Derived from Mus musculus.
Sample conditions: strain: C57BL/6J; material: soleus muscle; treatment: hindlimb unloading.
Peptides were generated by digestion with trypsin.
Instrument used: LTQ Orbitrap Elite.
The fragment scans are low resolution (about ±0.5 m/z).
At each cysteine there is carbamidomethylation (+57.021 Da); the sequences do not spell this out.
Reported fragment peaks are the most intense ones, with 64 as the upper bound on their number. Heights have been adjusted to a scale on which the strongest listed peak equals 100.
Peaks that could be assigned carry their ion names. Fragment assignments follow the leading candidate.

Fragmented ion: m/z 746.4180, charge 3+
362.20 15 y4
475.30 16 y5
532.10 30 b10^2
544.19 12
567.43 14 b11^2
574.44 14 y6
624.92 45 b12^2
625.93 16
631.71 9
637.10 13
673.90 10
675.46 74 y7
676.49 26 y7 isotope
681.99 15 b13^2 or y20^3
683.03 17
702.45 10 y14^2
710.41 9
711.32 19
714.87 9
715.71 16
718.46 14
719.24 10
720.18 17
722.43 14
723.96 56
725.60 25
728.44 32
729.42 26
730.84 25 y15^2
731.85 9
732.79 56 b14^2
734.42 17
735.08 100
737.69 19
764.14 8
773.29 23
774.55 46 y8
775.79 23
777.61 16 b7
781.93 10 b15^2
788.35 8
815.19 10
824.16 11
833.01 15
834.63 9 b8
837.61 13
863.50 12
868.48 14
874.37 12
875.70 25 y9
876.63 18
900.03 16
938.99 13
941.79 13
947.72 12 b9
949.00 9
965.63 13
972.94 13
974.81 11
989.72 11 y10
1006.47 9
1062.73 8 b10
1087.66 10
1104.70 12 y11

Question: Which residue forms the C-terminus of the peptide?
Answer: K, that is, lysine.

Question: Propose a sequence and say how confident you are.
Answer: PPKIILDGLDADNTVTVIAGSK (prob. 0.99)

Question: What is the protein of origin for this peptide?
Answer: Myosin-binding protein C, slow-type (Mybpc1, A0A571BEN1), residues 508 to 529.

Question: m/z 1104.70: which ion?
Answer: At m/z 1104.70: y11, corresponding to the last 11 residues (DNTVTVIAGSK), charge 1+.

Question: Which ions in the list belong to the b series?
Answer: b7, b8, b9, b10, b11, b12, b14 and b15.

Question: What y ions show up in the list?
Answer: y4, y5, y6, y7, y8, y9, y10, y11, y14 and y15.